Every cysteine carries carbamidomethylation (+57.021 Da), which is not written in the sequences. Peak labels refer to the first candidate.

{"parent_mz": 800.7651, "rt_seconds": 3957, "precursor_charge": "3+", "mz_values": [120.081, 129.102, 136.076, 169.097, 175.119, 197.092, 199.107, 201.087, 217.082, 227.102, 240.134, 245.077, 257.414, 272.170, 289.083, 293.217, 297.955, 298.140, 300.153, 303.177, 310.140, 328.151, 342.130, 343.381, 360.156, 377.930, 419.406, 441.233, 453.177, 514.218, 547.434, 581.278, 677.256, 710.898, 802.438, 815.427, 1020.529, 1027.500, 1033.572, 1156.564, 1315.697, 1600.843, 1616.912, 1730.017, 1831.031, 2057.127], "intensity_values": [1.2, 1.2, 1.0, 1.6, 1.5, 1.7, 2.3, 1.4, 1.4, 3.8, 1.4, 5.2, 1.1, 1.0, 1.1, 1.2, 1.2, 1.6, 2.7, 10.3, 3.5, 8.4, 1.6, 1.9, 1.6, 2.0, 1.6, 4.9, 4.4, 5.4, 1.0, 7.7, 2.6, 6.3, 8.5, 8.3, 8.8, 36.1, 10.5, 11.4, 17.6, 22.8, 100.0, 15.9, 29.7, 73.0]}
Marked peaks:
y1 175.119
y2 303.177
y12++ 710.898
y14 1616.912
y15 1730.017
y16 1831.031
y18 2057.127
b2 245.077
a2 217.082
internal TP 199.107
internal PE 227.102
internal PET-H2O 310.140
internal PET 328.151
internal PETL 441.233
Possible peptides:
1. DEVPETLPVPVIRPELTPDQR (prob. 0.60)

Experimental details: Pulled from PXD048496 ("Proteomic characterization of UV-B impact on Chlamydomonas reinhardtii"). Taxonomy: Chlamydomonas reinhardtii. The sample: material: cells, membrane-enriched pellet; treatment: control (UV-B blocked); time: 16 h; medium: High Salt Medium. Enzymatic digestion was performed using trypsin. The peptides were measured on Q Exactive HF.